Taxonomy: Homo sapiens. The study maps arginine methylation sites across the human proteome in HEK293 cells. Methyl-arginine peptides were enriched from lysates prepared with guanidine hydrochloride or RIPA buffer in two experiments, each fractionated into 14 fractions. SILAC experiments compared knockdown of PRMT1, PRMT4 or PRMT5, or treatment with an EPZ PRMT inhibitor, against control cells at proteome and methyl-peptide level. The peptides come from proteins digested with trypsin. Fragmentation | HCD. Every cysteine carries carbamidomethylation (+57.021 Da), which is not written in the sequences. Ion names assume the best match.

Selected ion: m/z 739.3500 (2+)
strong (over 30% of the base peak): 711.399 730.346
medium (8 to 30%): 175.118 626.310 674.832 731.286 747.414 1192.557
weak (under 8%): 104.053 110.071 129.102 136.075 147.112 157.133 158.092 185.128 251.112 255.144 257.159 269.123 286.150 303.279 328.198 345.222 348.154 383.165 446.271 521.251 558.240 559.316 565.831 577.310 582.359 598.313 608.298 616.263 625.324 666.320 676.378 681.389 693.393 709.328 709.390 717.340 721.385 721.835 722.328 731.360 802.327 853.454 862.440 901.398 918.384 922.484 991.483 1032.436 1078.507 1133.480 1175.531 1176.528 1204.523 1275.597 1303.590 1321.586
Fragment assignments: y1+ = 175.12 | y3+ = 345.22 | y4+ = 446.27 | y5+ = 577.31 | y6+ = 676.38 | y7+ = 747.41 | y8+ = 862.44 | y9+ = 991.48 | y10+ = 1078.51 | y11+ = 1192.56 | y12++ = 674.83 | b2+ = 286.15 | b5+ = 616.26 | b6+ = 731.29 | b7+ = 802.33 | b8+ = 901.40 | b9+ = 1032.44 | b10+ = 1133.48 | b11+ = 1204.52 | b12+ = 1303.59 | y1-NH3+ = 158.09 | y2-NH3+ = 257.16 | y3-NH3+ = 328.20 | y11-NH3+ = 1175.53 | y12-NH3++ = 666.32 | b2-NH3+ = 269.12 | b3-NH3+ = 383.17 | b10-H2O++ = 558.24 | a11+ = 1176.53 | a12+ = 1275.60 | precursor-H2O++ = 730.35 | immonium M = 104.05
Best candidate: ERNSEDAVMTAVR
Est. probability: 90%
Could also be: none in contention
Modifications: none | Formula: C58H100N20O23S | Theoretical neutral mass: 1476.6991 Da | Share of listed intensity explained: 50% | Bonds covered: 12 of 12 | Protein match: E1A-binding protein p400 (EP400, Q96L91) | Position in protein: 2182-2194 | Species: Homo sapiens | Precursor neutral mass: 1476.685 Da | Residues whose order the peaks leave open: none